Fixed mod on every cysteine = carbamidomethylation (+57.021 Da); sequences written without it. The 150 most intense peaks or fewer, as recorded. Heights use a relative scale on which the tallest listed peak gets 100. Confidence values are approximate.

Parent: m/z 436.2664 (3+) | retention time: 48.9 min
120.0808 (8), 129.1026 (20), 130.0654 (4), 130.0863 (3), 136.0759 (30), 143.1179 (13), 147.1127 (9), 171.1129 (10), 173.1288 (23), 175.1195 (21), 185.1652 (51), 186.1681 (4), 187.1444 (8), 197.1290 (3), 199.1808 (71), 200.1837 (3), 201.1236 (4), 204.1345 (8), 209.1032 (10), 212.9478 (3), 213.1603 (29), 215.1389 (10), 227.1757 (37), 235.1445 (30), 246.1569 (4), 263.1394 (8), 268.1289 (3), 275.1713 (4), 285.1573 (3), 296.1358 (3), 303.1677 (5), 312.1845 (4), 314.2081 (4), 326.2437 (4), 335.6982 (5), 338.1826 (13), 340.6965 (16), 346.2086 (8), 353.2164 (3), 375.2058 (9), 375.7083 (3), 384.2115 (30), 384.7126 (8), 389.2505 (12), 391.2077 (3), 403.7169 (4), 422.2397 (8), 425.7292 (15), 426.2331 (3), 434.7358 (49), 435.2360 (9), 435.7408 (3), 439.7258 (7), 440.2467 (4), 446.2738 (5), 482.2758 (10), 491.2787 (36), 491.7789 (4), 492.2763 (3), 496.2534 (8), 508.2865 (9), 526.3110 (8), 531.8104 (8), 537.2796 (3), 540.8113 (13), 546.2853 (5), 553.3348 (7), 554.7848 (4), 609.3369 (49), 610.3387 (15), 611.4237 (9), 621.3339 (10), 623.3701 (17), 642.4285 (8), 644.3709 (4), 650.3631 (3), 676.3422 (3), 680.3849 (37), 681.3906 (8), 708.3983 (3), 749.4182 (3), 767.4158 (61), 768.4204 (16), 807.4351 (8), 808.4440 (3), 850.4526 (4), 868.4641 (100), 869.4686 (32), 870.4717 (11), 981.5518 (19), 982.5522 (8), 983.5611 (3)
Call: ILVLTSGPHTIR
Match probability: 99%
Also possible: none
PTMs: none
Chemical formula: C59H103N17O16
Theoretical neutral mass: 1305.7769 Da
Share of listed intensity explained: 61%
Backbone bonds with an ion: 9 of 11
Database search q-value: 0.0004
Observed mass: 1305.777 Da
Order not shown by the fragments: T10-I11
Fragment matches: 175.1195 = y1 | 185.1652 = internal LV-CO | 186.1681 = internal LV-CO M+1 | 187.1444 = internal LT-CO | 197.1290 = internal LT-H2O | 199.1808 = a2 | 200.1837 = a2 M+1 | 213.1603 = internal LV | 215.1389 = internal LT | 227.1757 = b2 | 312.1845 = y5++ | 314.2081 = internal VLT | 326.2437 = b3 | 340.6965 = y6++ | 375.2058 = y7-H2O++ | 375.7083 = y7-H2O++ M+1 | 384.2115 = y7++ | 384.7126 = y7++ M+1 | 389.2505 = y3 | 425.7292 = y8-H2O++ | 426.2331 = y8-H2O++ M+1 | 482.2758 = y9-H2O++ | 491.2787 = y9++ | 491.7789 = y9++ M+1 | 492.2763 = y9++ M+2 | 526.3110 = y4 | 531.8104 = y10-H2O++ | 540.8113 = y10++ | 623.3701 = y5 | 680.3849 = y6 | 681.3906 = y6 M+1 | 767.4158 = y7 | 768.4204 = y7 M+1 | 850.4526 = y8-H2O | 868.4641 = y8 | 869.4686 = y8 M+1 | 870.4717 = y8 M+2 | 981.5518 = y9 | 982.5522 = y9 M+1 | 983.5611 = y9 M+2

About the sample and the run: Proteins were proteolysed with trypsin. For these measurements the instrument was Q Exactive and fragmentation was done by HCD.